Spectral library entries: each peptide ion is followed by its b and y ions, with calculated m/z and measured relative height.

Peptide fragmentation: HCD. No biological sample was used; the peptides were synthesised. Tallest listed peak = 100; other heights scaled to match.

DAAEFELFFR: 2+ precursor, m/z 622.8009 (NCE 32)
[175.119, 21.00] = y_1
[187.071, 68.02] = b_2
[258.108, 36.01] = b_3
[322.187, 16.00] = y_2
[387.151, 8.00] = b_4
[469.256, 25.00] = y_3
[582.340, 34.01] = y_4
[711.382, 46.00] = y_5
[858.451, 100.00] = y_6
[987.493, 48.00] = y_7
[1058.531, 32.01] = y_8

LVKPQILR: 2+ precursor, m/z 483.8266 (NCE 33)
[175.119, 12.00] = y_1
[213.160, 5.00] = b_2
[288.203, 5.00] = y_2
[313.703, 5.00] = y_5^2+
[377.750, 26.00] = y_6^2+
[401.287, 2.00] = y_3
[427.285, 2.00] = y_7^2+
[529.346, 5.00] = y_4
[626.398, 100.00] = y_5
[754.493, 25.00] = y_6
[853.562, 3.00] = y_7

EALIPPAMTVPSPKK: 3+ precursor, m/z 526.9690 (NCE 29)
[147.113, 4.00] = y_1
[201.087, 7.00] = b_2
[278.676, 3.00] = y_5^2+
[314.171, 7.00] = b_3
[372.261, 5.00] = y_3
[427.255, 1.00] = b_4
[528.299, 9.00] = y_10^2+
[556.345, 13.00] = y_5
[576.826, 100.00] = y_11^2+
[633.368, 1.00] = y_12^2+
[655.414, 1.00] = y_6
[692.398, 2.00] = b_7
[756.461, 3.00] = y_7
[887.502, 2.00] = y_8
[958.539, 2.00] = y_9
[1055.592, 5.00] = y_10

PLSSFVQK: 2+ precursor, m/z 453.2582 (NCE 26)
[147.113, 7.00] = y_1
[211.144, 25.00] = b_2
[275.171, 10.00] = y_2
[298.176, 6.00] = b_3
[374.240, 5.00] = y_3
[385.208, 1.00] = b_4
[521.308, 4.00] = y_4
[532.277, 6.00] = b_5
[608.340, 9.00] = y_5
[631.345, 4.00] = b_6
[695.372, 100.00] = y_6
[759.404, 2.00] = b_7
[808.456, 38.99] = y_7

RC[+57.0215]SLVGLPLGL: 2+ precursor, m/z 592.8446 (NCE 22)
[132.102, 1.00] = y_1
[189.123, 8.00] = y_2
[393.718, 9.00] = b_7^2+
[399.260, 81.98] = y_4
[442.245, 26.00] = b_8^2+
[498.787, 10.00] = b_9^2+
[512.344, 2.00] = y_5
[517.255, 2.00] = b_4
[527.297, 15.00] = b_10^2+
[569.366, 5.00] = y_6
[616.324, 12.00] = b_5
[668.434, 2.00] = y_7
[673.345, 3.00] = b_6
[786.429, 100.00] = b_7
[996.566, 11.00] = b_9
[1053.587, 4.00] = b_10

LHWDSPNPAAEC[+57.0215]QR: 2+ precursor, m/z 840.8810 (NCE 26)
[251.150, 100.00] = b_2
[437.230, 32.01] = b_3
[463.208, 12.00] = y_3
[552.257, 24.00] = b_4
[592.251, 8.00] = y_4
[639.289, 20.00] = b_5
[663.288, 12.00] = y_5
[715.810, 12.00] = y_12^2+
[784.339, 52.00] = y_13^2+
[831.378, 28.00] = y_7
[850.384, 12.00] = b_7
[1042.474, 52.00] = y_9
[1089.511, 4.00] = b_10
[1129.505, 32.01] = y_10
[1244.532, 32.01] = y_11
[1430.612, 68.02] = y_12

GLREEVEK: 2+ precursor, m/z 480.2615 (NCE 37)
[147.113, 33.01] = y_1
[171.113, 3.00] = b_2
[276.155, 8.00] = y_2
[293.153, 2.00] = b_5^2+
[327.214, 8.00] = b_3
[375.224, 3.00] = y_3
[456.257, 8.00] = b_4
[585.299, 100.00] = b_5
[633.309, 2.00] = y_5
[684.367, 38.99] = b_6
[813.410, 29.00] = b_7

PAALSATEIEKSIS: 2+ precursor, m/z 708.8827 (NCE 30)
[106.050, 2.00] = y_1
[169.097, 46.00] = b_2
[219.134, 7.00] = y_2
[240.134, 100.00] = b_3
[306.166, 2.00] = y_3
[353.218, 31.01] = b_4
[434.261, 20.00] = y_4
[440.250, 13.00] = b_5
[511.287, 7.00] = b_6
[556.303, 3.00] = b_11^2+
[563.304, 13.00] = y_5
[599.819, 26.00] = b_12^2+
[612.335, 3.00] = b_7
[656.361, 8.00] = b_13^2+
[676.388, 9.00] = y_6
[741.378, 13.00] = b_8
[805.430, 5.00] = y_7
[854.462, 10.00] = b_9
[906.478, 11.00] = y_8
[977.515, 10.00] = y_9
[983.504, 12.00] = b_10
[1064.547, 21.00] = y_10
[1111.599, 2.00] = b_11
[1177.631, 6.00] = y_11
[1198.631, 5.00] = b_12
[1248.668, 10.00] = y_12
[1319.705, 6.00] = y_13

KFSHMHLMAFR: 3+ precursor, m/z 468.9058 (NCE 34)
[175.119, 100.00] = y_1
[276.171, 6.82] = b_2
[322.187, 9.09] = y_2
[384.684, 13.64] = b_6^2+
[387.708, 20.46] = y_6^2+
[393.224, 27.28] = y_3
[441.226, 6.82] = b_7^2+
[453.228, 9.09] = y_7^2+
[500.262, 9.09] = b_4
[521.757, 34.10] = y_8^2+
[524.265, 75.03] = y_4
[542.265, 2.27] = b_9^2+
[565.273, 34.10] = y_9^2+
[631.302, 4.55] = b_5
[637.349, 65.93] = y_5
[638.808, 38.65] = y_10^2+
[768.361, 4.55] = b_6
[774.408, 56.83] = y_6
[905.448, 31.83] = y_7

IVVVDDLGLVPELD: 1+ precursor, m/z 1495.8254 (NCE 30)
[213.160, 18.01] = b_2
[247.129, 4.00] = y_2
[312.228, 32.01] = b_3
[411.297, 17.00] = b_4
[473.224, 37.01] = y_4
[526.324, 8.00] = b_5
[572.293, 12.00] = y_5
[641.350, 34.01] = b_6
[754.435, 14.00] = b_7
[811.456, 100.00] = b_8
[924.540, 33.01] = b_9